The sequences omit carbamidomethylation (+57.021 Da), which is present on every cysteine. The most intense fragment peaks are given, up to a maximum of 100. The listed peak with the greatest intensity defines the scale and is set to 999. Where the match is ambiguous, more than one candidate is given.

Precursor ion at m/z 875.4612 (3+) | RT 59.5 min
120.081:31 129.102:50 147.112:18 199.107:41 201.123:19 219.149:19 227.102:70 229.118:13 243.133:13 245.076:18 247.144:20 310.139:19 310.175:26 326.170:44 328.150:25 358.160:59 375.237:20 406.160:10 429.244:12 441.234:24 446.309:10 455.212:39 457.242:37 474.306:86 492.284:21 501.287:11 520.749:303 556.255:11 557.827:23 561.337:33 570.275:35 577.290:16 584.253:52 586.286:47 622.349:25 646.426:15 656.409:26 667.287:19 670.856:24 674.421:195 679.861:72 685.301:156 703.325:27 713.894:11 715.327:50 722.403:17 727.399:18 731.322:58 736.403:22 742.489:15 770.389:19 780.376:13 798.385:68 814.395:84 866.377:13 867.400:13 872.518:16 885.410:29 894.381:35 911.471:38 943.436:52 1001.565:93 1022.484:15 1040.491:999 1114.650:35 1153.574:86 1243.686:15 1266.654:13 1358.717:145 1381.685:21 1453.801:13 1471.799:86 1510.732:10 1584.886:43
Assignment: KVFVSLPTELEDLIPEVEEFYK (confidence 99%)
Modified residues: none
Formula: C124H190N24O38
Monoisotopic mass: 2623.3673 Da
Mass error: -2.1 ppm
Backbone bonds with an ion: 18 of 21
Precursor neutral mass: 2623.362 Da
Stretches of unproven order: K1-F3, P7-T8
Peak identities: immonium F (120.081); y1-H2O (129.102); y1 (147.112); internal-PT (199.107); internal-SL (201.123); internal-VF-CO (219.149); internal-PE (227.102); internal-DL (229.118); internal-EL (243.133); internal-ED (245.076); internal-VF (247.144); internal-PTE-H2O (310.139); y2 (310.175); internal-PEV (326.170); internal-PTE (328.150); internal-LED (358.160); b3 (375.237); internal-EEF (406.160); internal-LPTE (441.234); a4 (446.309); internal-PEVE (455.212); y3 (457.242); b4 (474.306); b9-H2O^2+ (492.284); b9^2+ (501.287); y8^2+ (520.749); b10^2+ (557.827); b5 (561.337); internal-PTELE (570.275); y9^2+ (577.290); internal-PEVEE (584.253); y4 (586.286); b11^2+ (622.349); a6 (646.426); b6-H2O (656.409); b12-H2O^2+ (670.856); b6 (674.421); b12^2+ (679.861); internal-PTELED (685.301); y5 (715.327); b13-H2O^2+ (727.399); internal-PEVEEF (731.322); b13^2+ (736.403); y6 (814.395); b8 (872.518); y7 (943.436); b9 (1001.565); y8-H2O (1022.484); y8 (1040.491); b10 (1114.650); y9 (1153.574); b11 (1243.686); y10 (1266.654); b12 (1358.717); y11 (1381.685); b13-H2O (1453.801); b13 (1471.799); y12 (1510.732); b14 (1584.886)

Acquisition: Species: Homo sapiens. Method used for fragmentation: HCD.